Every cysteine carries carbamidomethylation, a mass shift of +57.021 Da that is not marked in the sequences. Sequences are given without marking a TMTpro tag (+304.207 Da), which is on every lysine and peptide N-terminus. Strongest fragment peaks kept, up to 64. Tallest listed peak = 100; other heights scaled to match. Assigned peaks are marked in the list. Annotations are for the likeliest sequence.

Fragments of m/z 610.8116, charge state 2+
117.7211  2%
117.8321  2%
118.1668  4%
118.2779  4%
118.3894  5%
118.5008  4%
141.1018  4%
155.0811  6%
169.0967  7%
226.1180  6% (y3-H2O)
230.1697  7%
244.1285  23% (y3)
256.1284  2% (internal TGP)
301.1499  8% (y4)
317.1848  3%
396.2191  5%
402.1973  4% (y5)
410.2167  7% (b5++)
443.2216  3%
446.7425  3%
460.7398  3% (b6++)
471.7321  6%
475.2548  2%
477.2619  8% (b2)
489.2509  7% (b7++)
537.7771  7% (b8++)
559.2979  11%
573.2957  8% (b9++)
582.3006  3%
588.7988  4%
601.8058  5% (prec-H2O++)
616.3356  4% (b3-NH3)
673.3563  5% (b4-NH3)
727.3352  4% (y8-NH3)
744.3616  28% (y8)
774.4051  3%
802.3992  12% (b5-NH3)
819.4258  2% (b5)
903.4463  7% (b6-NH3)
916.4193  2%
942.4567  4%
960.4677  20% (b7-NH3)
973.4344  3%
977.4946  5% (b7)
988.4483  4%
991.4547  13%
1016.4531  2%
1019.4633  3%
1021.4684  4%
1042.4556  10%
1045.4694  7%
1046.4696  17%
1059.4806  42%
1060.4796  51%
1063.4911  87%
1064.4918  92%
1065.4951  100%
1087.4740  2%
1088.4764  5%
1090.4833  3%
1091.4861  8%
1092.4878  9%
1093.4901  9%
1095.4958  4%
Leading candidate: GDRGETGPAG [firm]
Mods: only the fixed ones | Elemental formula: C43[13C]7H82N14[15N]2O19 | Error: -2.6 ppm | Explained intensity: 23% | Backbone bonds with an ion: 6 of 9 | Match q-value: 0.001 | Protein: Collagen alpha-1(I) chain (COL1A1, P02452) | Species: Homo sapiens | Observed mass: 1219.609 Da | Cleavage: one end was not made by the enzyme

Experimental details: This sample is of Homo sapiens origin. Enzyme: trypsin. Which instrument and fragmentation? Orbitrap Exploris 480 and HCD.